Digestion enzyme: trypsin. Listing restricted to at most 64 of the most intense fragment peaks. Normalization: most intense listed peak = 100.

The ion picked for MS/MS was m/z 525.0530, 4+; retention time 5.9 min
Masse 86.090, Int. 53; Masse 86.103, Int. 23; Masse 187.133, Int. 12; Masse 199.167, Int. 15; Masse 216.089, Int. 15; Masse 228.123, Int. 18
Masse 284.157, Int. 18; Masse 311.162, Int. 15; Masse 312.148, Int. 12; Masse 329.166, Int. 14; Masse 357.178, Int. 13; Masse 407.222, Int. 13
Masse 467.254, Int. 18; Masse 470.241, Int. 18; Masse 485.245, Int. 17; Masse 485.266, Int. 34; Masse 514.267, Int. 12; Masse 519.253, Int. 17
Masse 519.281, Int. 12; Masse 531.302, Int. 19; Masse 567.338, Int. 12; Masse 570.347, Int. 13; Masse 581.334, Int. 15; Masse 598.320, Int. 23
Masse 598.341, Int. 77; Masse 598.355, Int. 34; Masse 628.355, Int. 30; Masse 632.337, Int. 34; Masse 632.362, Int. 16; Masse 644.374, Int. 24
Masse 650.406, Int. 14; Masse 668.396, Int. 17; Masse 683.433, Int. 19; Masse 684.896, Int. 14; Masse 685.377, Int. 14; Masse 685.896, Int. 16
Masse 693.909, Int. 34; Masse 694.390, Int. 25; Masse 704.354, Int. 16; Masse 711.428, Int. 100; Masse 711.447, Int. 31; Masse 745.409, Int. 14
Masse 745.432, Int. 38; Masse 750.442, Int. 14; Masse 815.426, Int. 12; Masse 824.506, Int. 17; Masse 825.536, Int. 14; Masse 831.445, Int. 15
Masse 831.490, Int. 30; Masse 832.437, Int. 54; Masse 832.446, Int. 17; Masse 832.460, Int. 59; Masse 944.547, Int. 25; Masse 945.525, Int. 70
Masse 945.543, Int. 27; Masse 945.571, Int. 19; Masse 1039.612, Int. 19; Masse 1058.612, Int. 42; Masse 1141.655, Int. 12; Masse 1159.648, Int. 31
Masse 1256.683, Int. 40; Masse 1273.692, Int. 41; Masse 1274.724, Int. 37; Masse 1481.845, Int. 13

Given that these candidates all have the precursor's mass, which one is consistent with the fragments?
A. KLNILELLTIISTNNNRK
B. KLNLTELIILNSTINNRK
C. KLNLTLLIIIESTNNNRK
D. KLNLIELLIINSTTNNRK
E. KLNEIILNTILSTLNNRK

E

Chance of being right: 99%
Interpreted peaks: y7+ (832.460), y9+ (1058.612), y11-NH3+ (1256.683), y6+ (745.432), b4+ (485.266), b5+ (598.355), y12++ (693.909), b6+ (711.447), y11-H2O++ (628.355), y8+ (945.543), y5+ (644.374), y4+ (531.302), b9+ (1039.612), b4-H2O+ (467.254), b12-NH3++ (668.396), y15+++ (581.334), y13++ (750.442), y12-H2O++ (684.896), internal LNE (357.178), y7-NH3+ (815.426), y4-NH3+ (514.267), y10-H2O+ (1141.655)